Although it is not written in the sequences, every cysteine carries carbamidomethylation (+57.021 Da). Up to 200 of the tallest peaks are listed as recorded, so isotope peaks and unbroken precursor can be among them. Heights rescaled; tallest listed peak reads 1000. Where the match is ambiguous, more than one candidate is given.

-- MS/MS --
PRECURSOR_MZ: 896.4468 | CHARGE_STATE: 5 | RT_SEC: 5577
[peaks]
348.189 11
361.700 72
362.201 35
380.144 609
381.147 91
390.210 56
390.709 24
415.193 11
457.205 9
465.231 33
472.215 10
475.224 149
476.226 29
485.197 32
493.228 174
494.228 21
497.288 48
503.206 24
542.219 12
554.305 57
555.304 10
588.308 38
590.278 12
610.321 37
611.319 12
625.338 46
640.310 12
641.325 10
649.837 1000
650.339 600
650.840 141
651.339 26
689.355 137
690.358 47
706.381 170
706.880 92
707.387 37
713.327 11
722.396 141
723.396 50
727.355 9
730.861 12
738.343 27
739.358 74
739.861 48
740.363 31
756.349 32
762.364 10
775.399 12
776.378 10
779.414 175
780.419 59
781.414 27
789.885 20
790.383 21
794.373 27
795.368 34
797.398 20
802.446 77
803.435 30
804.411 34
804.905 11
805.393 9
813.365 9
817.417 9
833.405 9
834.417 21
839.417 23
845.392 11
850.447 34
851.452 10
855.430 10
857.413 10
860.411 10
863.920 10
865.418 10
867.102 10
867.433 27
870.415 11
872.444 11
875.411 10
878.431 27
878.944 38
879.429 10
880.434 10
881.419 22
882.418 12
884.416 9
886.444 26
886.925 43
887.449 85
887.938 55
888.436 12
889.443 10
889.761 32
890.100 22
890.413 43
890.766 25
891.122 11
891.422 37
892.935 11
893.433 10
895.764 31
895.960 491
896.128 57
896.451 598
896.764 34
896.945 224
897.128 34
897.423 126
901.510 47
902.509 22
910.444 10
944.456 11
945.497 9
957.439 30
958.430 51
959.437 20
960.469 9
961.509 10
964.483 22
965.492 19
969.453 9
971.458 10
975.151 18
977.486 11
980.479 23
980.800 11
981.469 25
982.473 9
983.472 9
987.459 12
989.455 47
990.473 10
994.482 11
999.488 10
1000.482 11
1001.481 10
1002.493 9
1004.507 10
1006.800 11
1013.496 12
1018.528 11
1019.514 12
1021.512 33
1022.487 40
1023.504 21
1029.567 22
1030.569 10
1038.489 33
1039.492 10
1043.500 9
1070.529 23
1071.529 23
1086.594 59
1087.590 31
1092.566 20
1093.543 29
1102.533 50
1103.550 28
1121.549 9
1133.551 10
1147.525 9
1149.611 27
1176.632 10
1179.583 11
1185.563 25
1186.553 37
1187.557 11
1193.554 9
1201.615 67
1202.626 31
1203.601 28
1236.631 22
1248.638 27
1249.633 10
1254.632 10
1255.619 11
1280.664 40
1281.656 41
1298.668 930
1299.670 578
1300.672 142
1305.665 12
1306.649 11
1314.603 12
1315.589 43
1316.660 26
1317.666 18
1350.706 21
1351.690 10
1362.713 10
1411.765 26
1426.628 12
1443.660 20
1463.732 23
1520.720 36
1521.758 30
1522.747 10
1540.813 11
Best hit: KLCYVALDFEQEMATVASSSSLEKSYELPDGQVITIGNER
Assignment confidence: fairly high, 90%
Chemical formula: C194H309N49O68S2; Calculated mass: 4477.1669 Da; Precursor error: +6.9 ppm; Explained intensity: 52%; Bond coverage: 11 of 39; Source protein: POTE ankyrin domain family member F (POTEF, A5A3E0); Location: 915-954; Organism: Homo sapiens; Order not shown by the fragments: K1-Y26, G37-R40
Fragment matches: y12^2 (649.837) | y12 (1298.668) | internal SYE (380.144) | y12^2 isotope (650.339) | y12 isotope (1299.670) | internal SYEL (493.228) | y13^2 (706.381) | y4 (475.224) | y12 2nd isotope (1300.672) | y12^2 2nd isotope (650.840) | y6 (689.355) | y13^2 isotope (706.880) | internal SYE isotope (381.147) | y7 (802.446) | y11 (1201.615) | y10 (1086.594) | y8 (901.510) | y6 isotope (690.358) | y12-NH3 (1281.656) | y12-H2O (1280.664) | y5 (588.308) | y13^2 2nd isotope (707.387) | internal PDGQVI (610.321) | y10 isotope (1087.590) | y11 isotope (1202.626) | b9-NH3 (1093.543) | y4 isotope (476.226) | y13 (1411.765) | y12^2 3rd isotope (651.339) | y8 isotope (902.509) | y9 (1029.567) | internal SYEL isotope (494.228) | b9-H2O (1092.566) | internal PDGQVI isotope (611.319) | y14 (1540.813) | y9 isotope (1030.569) | y12-NH3^2 (641.325) | b8-H2O (945.497)

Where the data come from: This sample is of Homo sapiens origin. The sample: material: colon mucosal biopsy (sigmoid colon); clinical group: healthy; treatment: formalin-fixed paraffin-embedded; time: 0 min before stabilization; method: label-free nanoLC-MS/MS, Q Exactive Plus, positive HCD. The method of fragmentation was HCD.